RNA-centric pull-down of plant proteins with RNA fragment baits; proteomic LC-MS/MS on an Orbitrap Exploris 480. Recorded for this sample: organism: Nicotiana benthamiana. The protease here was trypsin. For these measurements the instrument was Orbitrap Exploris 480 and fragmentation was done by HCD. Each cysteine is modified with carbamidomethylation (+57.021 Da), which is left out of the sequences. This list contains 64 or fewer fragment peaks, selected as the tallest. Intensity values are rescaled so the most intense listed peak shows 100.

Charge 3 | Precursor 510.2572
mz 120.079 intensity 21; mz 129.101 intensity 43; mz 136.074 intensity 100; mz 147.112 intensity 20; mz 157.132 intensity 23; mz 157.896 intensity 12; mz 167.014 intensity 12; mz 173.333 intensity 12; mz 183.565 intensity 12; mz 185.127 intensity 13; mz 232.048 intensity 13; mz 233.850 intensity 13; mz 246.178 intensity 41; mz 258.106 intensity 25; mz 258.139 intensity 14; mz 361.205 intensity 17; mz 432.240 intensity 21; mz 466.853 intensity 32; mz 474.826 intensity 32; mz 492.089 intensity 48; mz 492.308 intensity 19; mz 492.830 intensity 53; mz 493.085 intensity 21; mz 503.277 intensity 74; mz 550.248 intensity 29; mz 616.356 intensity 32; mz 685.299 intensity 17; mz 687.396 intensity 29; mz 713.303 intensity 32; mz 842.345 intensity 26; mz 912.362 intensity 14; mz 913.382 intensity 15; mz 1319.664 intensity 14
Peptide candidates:
* KEEYYEAIAADVK | firm, 99%
Mods: none | Molecular formula: C69H105N15O24 | Calculated mass: 1527.7457 Da | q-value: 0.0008 | Order taken from the database: K1-E2, E3-Y4
Matched peaks:
imm(Y): 136.074
y5: 503.277
y1-H2O: 129.101
y2: 246.178
y6: 616.356
b5: 713.303
b4: 550.248
y7: 687.396
b6: 842.345
int. AAD: 258.106
int. AI-CO: 157.132
y4: 432.240
y1: 147.112
y3: 361.205
b7: 913.382
b2: 258.139
int. AI: 185.127